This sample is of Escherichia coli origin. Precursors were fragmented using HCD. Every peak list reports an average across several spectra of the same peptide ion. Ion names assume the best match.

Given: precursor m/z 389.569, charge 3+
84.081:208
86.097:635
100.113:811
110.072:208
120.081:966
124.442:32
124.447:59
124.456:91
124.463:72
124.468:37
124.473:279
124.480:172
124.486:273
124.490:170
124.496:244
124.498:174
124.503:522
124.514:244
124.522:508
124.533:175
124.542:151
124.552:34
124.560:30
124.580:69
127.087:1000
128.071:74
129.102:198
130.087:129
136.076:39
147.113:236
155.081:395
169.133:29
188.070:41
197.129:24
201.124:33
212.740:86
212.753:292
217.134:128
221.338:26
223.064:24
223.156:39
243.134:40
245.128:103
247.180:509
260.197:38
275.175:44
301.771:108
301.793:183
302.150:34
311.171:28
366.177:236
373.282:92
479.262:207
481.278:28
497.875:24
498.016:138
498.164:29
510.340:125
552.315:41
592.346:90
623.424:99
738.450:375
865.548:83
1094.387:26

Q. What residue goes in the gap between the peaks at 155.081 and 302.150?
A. Peak-to-peak difference 147.069; matches phenylalanine (F), residue mass 147.068.

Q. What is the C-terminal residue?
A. It is lysine (K).

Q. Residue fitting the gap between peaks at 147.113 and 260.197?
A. The spacing of 113.084 matches leucine or isoleucine (L/I), whose residue mass is 113.084.

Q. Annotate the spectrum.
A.
- a2, 127.09
- F immonium, 120.08
- L/I immonium, 86.10
- b2, 155.08
- y6, 738.45
- y1, 147.11
- int(DLH), 366.18
- K-17 immonium, 84.08
- H immonium, 110.07
- int(DLHL), 479.26
- y1-18, 129.10
- y1-17, 130.09
- y4, 510.34
- y5, 623.42
- y3, 373.28
- y7, 865.55
- y2, 260.20
- b3, 302.15

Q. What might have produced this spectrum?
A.
  GPFI[Methyl]DLHLLK: almost certain

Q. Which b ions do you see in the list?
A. b2 and b3.

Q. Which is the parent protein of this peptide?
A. Small ribosomal subunit protein uS19 (rpsS, P0A7U3), residues 8 to 17.

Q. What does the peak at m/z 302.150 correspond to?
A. The signal at m/z 302.150 corresponds to b3, namely the first 3 residues (GPF), charge 1+.